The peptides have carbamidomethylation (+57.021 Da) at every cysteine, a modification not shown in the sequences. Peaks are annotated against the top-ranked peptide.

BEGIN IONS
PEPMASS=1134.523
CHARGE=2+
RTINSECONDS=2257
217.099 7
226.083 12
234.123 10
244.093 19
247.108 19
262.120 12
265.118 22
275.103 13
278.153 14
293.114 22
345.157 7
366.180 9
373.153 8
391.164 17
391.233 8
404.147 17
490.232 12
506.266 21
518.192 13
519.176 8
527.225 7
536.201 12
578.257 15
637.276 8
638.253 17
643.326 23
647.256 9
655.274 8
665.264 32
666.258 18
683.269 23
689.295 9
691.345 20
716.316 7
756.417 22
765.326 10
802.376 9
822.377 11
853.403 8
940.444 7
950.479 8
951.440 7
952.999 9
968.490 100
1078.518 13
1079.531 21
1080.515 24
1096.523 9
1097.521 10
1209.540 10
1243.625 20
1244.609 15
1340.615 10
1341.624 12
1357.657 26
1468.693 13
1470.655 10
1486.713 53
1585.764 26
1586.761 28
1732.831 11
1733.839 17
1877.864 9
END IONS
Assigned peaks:
278.153	y2 +MK
391.233	y3 +I
506.266	y4 +D
643.326	y5 +H
756.417	y6 +L
968.490	y8 +PD
1243.625	y10 +FQ
1357.657	y11 +N
1486.713	y12 +E
1585.764	y13 +V
1732.831	y14 +F
293.114	b2 +EY
536.201	b4 +EN
683.269	b5 +F
950.479	y8-H2O
1078.518	y9-H2O
1079.531	y9-NH3
1340.615	y11-NH3
1468.693	y12-H2O
275.103	b2-H2O
404.147	b3-H2O
518.192	b4-H2O
519.176	b4-NH3
665.264	b5-H2O
265.118	a2
655.274	a5
226.083	int EN-H2O
234.123	int NF-CO
244.093	int EN
262.120	int NF
366.180	int DLH
373.153	int ENF-H2O
391.164	int ENF
490.232	int ENFV
578.257	int PDLHD
691.345	int PDLHDI
1341.624	y11-NH3 isotope
1586.761	y13 isotope
1733.839	y14 isotope
Hits:
1) EYENFVENFQPDLHDIMK, very high, 99%
Modifications: none; Chemical formula: C102H146N24O33S; Observed mass: 2267.031 Da

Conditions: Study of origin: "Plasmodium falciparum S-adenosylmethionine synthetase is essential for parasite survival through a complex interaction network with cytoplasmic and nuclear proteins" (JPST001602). Sample details: organism: Plasmodium falciparum; strain: NF54; extract: streptavidin pull-down of biotinylated proteins; method: nanoLC-MS/MS Orbitrap Exploris 480 DDA positive mode. Proteolytic enzyme: trypsin. Fragmentation was carried out by HCD.